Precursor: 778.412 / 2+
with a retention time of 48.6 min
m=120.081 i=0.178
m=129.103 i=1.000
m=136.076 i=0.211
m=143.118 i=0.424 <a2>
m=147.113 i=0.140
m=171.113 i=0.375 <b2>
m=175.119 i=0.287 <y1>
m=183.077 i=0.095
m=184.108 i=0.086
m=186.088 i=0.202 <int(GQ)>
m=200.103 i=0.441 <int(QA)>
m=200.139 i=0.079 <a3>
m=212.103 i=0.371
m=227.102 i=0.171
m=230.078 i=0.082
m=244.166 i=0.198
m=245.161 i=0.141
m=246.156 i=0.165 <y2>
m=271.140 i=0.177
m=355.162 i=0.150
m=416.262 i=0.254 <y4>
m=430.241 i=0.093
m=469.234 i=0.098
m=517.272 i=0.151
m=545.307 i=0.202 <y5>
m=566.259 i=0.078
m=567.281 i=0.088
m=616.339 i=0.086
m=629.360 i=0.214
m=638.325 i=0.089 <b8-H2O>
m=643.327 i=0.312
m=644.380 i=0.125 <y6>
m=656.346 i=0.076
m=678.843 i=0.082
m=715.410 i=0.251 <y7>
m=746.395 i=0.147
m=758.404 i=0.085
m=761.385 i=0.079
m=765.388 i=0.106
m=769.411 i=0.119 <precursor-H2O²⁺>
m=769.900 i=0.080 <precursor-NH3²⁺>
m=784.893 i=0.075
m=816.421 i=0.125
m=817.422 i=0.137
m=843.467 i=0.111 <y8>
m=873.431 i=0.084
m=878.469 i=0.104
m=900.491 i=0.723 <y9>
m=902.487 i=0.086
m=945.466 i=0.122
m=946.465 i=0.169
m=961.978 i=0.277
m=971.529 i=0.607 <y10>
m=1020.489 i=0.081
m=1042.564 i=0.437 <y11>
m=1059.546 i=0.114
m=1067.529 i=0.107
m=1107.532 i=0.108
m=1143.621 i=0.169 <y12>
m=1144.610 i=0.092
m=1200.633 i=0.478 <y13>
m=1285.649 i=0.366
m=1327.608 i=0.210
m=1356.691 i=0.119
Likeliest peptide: GIGQGTAAGQAVEGIAR
Estimated probability: 0.99
Modified residues: none
Elemental formula: C64H110N22O23
Theoretical neutral mass: 1554.8114 Da
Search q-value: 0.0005
Organism: Ectocarpus siliculosus
Observed mass: 1554.809 Da
Residues the ladder does not order: G1-I2, G3-Q4, G14-I15

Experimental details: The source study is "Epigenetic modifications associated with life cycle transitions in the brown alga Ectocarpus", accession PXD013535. Biological source: Ectocarpus siliculosus. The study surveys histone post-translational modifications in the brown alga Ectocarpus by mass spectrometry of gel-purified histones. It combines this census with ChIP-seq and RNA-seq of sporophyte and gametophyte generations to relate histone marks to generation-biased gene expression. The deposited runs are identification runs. Sample details: strain: Ec32; material: histones from isolated nuclei; extract: acid-extracted histones, SDS-PAGE gel band, protease digest. The proteins had been digested by trypsin. MS2 spectra: HCD, acquired on Q Exactive HF-X.